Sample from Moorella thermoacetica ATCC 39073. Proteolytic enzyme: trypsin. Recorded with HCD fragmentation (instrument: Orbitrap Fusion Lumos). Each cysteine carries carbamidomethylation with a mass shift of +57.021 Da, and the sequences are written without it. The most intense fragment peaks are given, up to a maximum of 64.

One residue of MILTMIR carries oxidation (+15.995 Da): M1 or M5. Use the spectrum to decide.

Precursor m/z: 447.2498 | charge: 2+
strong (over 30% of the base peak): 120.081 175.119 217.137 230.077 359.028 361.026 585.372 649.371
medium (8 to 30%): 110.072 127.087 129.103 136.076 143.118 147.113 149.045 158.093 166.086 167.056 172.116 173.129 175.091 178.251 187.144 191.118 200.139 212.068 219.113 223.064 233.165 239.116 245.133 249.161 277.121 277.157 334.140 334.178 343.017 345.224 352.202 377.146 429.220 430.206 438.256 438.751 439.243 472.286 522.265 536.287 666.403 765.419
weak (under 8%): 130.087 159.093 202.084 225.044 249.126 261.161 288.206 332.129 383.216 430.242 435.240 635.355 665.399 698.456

Supporting ion data: b2 at 245.133, y4 at 536.287 and y5 at 649.371. Fit: M5, not M1. The modification is located at M5, i.e. MILTM(+15.99)IR.

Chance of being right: 99%
Matched peaks: y1-NH3 158.093, y1 175.119, a2 217.137, b2 245.133, y2 288.206, y3 435.240, y4-CH4SO 472.286, y4 536.287, y5-CH4SO 585.372, y5 649.371, y6-CH4SO 698.456